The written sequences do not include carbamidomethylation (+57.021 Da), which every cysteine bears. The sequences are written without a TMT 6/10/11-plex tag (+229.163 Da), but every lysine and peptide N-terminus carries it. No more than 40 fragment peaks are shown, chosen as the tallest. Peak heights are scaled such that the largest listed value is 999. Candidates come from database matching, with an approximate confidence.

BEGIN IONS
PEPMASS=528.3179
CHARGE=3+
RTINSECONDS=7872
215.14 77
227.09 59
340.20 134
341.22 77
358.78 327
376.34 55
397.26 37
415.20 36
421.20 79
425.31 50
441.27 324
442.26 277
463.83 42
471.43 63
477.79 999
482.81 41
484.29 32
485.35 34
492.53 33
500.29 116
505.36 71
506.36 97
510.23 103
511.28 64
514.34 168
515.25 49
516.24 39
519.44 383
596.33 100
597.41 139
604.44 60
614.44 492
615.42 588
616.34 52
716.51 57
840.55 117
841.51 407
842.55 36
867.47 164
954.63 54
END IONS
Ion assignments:
376.34,y(1) +K
716.51,y(4) +PGW
358.78,y(4)^2+
867.47,b(5)
604.44,b(8)^2+ +PGW
425.31,b(5)-H2O^2+
Possible identities:
1. LLYTFPGWK [0.90]
Chemical formula: C74[13C]8H121N13[15N]2O16
Theoretical neutral mass: 1581.9325 Da
Precursor error: -0.4 ppm
Source protein: WD repeat-containing protein 36 (WDR36, Q8NI36)
Taxon: Homo sapiens
Residues the ladder does not order: L1-F5, P6-W8

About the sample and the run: Sample species: Homo sapiens. Experimental condition: fraction: 18. Enzyme used for proteolysis: trypsin. Tandem mass spectra were obtained on Orbitrap Fusion Lumos by means of CID fragmentation. Fragments were measured at unit resolution, so match them within 0.5 m/z.